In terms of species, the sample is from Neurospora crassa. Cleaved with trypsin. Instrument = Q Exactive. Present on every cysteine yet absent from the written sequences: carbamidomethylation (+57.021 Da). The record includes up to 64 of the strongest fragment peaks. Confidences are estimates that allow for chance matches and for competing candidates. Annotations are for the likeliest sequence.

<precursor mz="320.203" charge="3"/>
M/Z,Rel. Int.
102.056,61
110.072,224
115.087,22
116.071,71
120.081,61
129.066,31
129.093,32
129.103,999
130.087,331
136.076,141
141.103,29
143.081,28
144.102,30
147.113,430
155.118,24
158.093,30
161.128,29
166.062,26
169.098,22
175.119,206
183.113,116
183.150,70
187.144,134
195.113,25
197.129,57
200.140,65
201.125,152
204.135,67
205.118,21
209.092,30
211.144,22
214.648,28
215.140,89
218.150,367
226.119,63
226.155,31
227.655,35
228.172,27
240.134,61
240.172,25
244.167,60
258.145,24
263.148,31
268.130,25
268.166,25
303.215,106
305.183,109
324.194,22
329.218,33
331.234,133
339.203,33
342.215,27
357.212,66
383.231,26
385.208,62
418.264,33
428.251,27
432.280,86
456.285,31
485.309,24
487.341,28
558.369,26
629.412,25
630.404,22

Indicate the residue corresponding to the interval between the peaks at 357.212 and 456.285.
The gap comes to 99.073. The residue that fits is valine (V), residue mass 99.068.

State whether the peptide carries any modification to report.
Modifications to report: none.

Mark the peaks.
147.113 y1 +K, 218.150 y2 +A, 331.234 y3 +L, 432.280 y4 +T, 228.172 b2 +VK, 357.212 b3 +E, 456.285 b4 +V, 129.103 y1-H2O, 130.087 y1-NH3, 200.140 y2-H2O, 201.125 y2-NH3, 485.309 y5-H2O, 211.144 b2-NH3, 339.203 b3-H2O, 329.218 a3, 428.251 int KEVA, 102.056 imm(E)

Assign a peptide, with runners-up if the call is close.
VKEVATLAK (0.99)

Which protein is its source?
5-methyltetrahydropteroyltriglutamate--homocysteine S-methyltransferase (met-8, Q1K5P6), residues 361 to 369.

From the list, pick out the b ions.
b2, b3 and b4.

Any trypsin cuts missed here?
1 (after K2).

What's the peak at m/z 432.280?
mz=432.280; ion=y4; description=the last 4 residues (TLAK), charge 1+